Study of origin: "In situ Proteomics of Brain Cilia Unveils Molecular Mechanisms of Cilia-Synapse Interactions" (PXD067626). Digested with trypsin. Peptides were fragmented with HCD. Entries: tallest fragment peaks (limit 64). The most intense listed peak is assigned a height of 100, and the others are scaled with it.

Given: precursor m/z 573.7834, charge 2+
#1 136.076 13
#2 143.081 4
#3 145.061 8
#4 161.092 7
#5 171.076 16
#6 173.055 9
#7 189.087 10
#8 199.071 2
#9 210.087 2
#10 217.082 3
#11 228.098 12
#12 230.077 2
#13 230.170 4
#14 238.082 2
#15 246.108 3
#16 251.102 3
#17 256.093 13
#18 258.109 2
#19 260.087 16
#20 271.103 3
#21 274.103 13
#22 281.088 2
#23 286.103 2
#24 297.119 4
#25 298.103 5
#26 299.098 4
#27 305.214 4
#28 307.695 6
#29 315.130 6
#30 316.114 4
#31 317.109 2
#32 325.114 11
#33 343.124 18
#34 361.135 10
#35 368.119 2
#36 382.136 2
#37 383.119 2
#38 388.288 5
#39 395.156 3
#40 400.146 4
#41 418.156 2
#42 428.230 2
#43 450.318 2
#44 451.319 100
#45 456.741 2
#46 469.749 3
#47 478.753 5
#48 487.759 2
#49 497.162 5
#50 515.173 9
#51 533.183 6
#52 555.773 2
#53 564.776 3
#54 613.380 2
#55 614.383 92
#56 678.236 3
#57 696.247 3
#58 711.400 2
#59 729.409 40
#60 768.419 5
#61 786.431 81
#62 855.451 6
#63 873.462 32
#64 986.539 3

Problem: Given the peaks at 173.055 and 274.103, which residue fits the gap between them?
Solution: Gap: 101.048 | Match: threonine (T) | Residue mass: 101.048

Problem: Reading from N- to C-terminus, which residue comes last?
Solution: The residue is lysine (K).

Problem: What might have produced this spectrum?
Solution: GDTSGDYK[TMTpro]
Est. probability: 0.99
Not ruled out: none in contention

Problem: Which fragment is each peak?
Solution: 136.076 [Imm-Y]; 145.061 [a2]; 161.092 [int. TS-CO]; 171.076 [int. TS-H2O]; 173.055 [b2]; 189.087 [int. TS]; 199.071 [int. DT-H2O]; 217.082 [int. DT]; 246.108 [a3]; 256.093 [b3-H2O]; 260.087 [int. SGD]; 274.103 [b3]; 305.214 [cleaved tag]; 343.124 [b4-H2O]; 361.135 [b4]; 400.146 [b5-H2O]; 418.156 [b5]; 428.230 [y5-H2O++]; 451.319 [y1]; 478.753 [y6-H2O++]; 487.759 [y6++]; 515.173 [b6-H2O]; 533.183 [b6]; 564.776 [prec-H2O++]; 614.383 [y2]; 678.236 [b7-H2O]; 696.247 [b7]; 711.400 [y3-H2O]; 729.409 [y3]; 768.419 [y4-H2O]; 786.431 [y4]; 855.451 [y5-H2O]; 873.462 [y5]